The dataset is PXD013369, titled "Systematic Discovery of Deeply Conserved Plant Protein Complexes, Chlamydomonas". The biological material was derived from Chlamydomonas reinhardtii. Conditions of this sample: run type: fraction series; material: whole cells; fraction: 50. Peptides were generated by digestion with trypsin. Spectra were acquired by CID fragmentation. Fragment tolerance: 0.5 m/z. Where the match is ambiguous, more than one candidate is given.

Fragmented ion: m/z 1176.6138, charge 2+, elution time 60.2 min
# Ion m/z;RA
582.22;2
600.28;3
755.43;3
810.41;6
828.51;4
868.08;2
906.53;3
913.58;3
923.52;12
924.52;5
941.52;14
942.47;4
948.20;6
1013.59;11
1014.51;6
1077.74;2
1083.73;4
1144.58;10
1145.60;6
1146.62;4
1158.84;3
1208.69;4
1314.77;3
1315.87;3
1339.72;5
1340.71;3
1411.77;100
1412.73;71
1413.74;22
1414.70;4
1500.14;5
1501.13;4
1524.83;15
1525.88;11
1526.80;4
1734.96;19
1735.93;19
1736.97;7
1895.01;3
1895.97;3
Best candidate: SVGITC(+57.02)PILPGIMPIMTYGGFK, probability 0.90
PTMs: carbamidomethylation on C6
Elemental formula: C108H174N24O28S3
Theoretical neutral mass: 2351.2092 Da
Explained intensity: 84%
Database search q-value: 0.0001
Source protein: methylenetetrahydrofolate reductase (NADH) (CHLRE_10g433600v5, A0A2K3DA10)
Residues: 210-231
Protein's organism: Chlamydomonas reinhardtii
Measured neutral mass: 2351.213 Da
Peak annotations:
1013.59  y9
1144.58  y10
1314.77  y12
1411.77  y13
1524.83  y14
1734.96  y16
868.08  y16 2+
1895.01  y17
948.20  y17 2+
1083.73  y20 2+
828.51  b8
941.52  b9
1208.69  b12
1339.72  b13
600.28  b6-H2O
810.41  b8-H2O
923.52  b9-H2O
1077.74  b11-H2O
913.58  a9
942.47  b9 M+1
1014.51  y9 M+1
1145.60  y10 M+1
1340.71  b13 M+1
1412.73  y13 M+1
1525.88  y14 M+1
1735.93  y16 M+1
1895.97  y17 M+1